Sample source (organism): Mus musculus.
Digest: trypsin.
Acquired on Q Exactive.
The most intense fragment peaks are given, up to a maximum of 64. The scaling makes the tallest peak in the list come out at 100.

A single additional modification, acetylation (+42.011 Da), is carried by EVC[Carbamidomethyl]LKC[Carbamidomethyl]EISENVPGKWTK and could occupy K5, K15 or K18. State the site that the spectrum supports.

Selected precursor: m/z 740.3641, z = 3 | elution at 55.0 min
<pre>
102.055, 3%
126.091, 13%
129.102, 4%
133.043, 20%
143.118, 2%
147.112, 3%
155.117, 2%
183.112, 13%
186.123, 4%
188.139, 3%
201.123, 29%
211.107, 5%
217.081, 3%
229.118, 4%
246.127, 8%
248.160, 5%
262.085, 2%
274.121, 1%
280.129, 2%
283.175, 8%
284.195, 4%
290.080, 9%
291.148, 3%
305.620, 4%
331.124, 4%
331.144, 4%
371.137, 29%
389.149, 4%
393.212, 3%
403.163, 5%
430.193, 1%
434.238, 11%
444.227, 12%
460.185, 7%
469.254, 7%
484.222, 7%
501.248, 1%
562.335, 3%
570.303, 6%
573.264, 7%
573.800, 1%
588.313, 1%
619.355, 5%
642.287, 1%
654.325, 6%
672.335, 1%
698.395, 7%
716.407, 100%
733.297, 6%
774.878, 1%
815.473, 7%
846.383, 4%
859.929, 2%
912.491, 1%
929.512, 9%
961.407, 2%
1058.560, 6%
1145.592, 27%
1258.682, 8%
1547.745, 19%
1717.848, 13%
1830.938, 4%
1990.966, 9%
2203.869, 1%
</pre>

There is a fit between y6 at 716.407, y10 at 1145.592 and y13 at 1547.745 and K5, and none between y6 at 716.407, y10 at 1145.592 and y13 at 1547.745 and K15. The signal assigned to y6 at 716.407, y10 at 1145.592 and y13 at 1547.745 is compatible with K5 and not with K18. The location is K5: EVC[Carbamidomethyl]LK[Acetyl]C[Carbamidomethyl]EISENVPGKWTK.

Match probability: 0.99
Fragment matches: 147.112 = y1 | 248.160 = y2 | 434.238 = y3 | 562.335 = y4 | 619.355 = y5 | 716.407 = y6 | 815.473 = y7 | 929.512 = y8 | 1058.560 = y9 | 1145.592 = y10 | 1258.682 = y11 | 1547.745 = y13 | 1717.848 = y14 | 1830.938 = y15 | 1990.966 = y16 | 229.118 = b2 | 389.149 = b3 | 672.335 = b5 | 961.407 = b7 | 129.102 = y1-H2O | 698.395 = y6-H2O | 912.491 = y8-NH3 | 211.107 = b2-H2O | 371.137 = b3-H2O | 484.222 = b4-H2O | 654.325 = b5-H2O | 102.055 = a1 | 201.123 = a2 | 186.123 = int GK | 217.081 = int SE | 246.127 = int C[Carbamidomethyl]L-CO | 262.085 = int C[Carbamidomethyl]E-CO | 274.121 = int C[Carbamidomethyl]L | 283.175 = int PGK | 284.195 = int LK[Acetyl] | 290.080 = int C[Carbamidomethyl]E | 331.124 = int SEN | 331.144 = int K[Acetyl]C[Carbamidomethyl] | 403.163 = int C[Carbamidomethyl]EI | 430.193 = int SENV | 444.227 = int C[Carbamidomethyl]LK[Acetyl] | 460.185 = int K[Acetyl]C[Carbamidomethyl]E | 469.254 = int PGKW | 570.303 = int PGKWT | 573.264 = int LK[Acetyl]C[Carbamidomethyl]E | 126.091 = imm(K(ac)-NH3) | 133.043 = imm(C(cam)) | 143.118 = imm(K(ac))